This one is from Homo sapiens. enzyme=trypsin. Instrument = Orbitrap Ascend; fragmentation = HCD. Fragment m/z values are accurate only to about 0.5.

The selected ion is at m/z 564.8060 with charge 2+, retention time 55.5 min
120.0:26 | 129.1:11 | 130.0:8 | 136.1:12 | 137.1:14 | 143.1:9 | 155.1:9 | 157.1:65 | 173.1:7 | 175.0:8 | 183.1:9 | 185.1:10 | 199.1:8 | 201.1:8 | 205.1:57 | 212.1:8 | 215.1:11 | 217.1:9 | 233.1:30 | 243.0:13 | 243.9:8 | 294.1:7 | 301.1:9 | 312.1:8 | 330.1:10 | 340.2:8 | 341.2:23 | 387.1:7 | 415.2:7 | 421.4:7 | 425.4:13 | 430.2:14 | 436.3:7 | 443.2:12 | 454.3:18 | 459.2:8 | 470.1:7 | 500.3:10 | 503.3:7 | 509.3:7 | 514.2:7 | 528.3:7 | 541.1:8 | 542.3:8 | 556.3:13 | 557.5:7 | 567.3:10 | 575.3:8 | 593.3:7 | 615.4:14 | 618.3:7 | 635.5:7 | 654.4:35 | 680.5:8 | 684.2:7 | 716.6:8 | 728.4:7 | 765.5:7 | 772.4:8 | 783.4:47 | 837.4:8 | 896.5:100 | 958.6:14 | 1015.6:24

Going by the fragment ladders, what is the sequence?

The 2+ precursor ion, m/z 564.8060, has neutral mass 1127.597 Da.

Series: y; read from: C-terminus; start: water plus a proton (19.018):
y? 155.1: +136.1 = unidentified residues
y? 341.2: +186.1 = a mass that would fit W, or A + D, or E + G, or S + V
y? 454.3: +113.1 = L/I
y? 567.3: +113.0 = L/I
y? 654.4: +87.1 = S
y? 783.4: +129.0 = E
y? 896.5: +113.1 = L/I
The last y ion falls 232.1 short of MH+, which corresponds to a mass that would fit M + T

These steps get as far as {232.1}LESLL{186.1}{136.1}, leaving the gaps open. I and L are not distinguished.

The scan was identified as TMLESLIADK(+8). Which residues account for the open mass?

The gap of 232.1 is TM, calculated 232.088.
The gap of 186.1 is AD, calculated 186.064.
The gap of 136.1 is K(+8), calculated 136.109.
The peptide's calculated mass is 1127.599 Da.

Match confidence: near certain
Identified fragments:
137.1 y1-H2O
155.1 y1
205.1 a2
215.1 b2-H2O
233.1 b2
341.2 y3
436.3 y4-H2O
454.3 y4
567.3 y5
654.4 y6
765.5 y7-H2O
783.4 y7
896.5 y8